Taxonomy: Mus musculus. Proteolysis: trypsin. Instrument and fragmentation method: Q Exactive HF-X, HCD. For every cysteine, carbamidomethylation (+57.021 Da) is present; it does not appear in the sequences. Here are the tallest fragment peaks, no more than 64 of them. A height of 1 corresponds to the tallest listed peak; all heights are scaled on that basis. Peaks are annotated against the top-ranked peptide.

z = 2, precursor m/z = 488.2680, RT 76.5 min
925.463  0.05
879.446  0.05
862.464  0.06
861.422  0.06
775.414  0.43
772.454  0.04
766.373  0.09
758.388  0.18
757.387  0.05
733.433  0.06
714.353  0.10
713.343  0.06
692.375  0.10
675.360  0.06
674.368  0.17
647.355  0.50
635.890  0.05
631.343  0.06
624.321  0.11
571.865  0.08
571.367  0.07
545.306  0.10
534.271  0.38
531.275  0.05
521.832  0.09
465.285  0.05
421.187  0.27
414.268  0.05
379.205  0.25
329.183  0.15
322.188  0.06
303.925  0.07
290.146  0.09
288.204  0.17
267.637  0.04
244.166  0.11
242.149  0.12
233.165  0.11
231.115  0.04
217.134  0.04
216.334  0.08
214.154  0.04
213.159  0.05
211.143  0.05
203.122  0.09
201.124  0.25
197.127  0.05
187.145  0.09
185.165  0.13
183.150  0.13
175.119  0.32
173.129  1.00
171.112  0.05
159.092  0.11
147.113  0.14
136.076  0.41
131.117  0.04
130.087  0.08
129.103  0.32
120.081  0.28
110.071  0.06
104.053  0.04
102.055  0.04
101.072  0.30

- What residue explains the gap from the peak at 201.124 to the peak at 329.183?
  gap=128.059; residue=glutamine (Q); residue mass=128.059

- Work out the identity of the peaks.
  175.119 is y1; 290.146 is y2; 421.187 is y3; 534.271 is y4; 267.637 is y4++; 647.355 is y5; 775.414 is y6; 201.124 is b2; 329.183 is b3; 758.388 is y6-NH3; 379.205 is y6-H2O++; 173.129 is a2; 214.154 is LQ-CO internal; 242.149 is LQ internal; 101.072 is immonium Q; 104.053 is immonium M

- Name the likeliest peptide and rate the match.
  SLQLLMDR (99%)

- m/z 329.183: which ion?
  The ion b3 accounts for m/z 329.183: the first 3 residues (SLQ), charge 1+.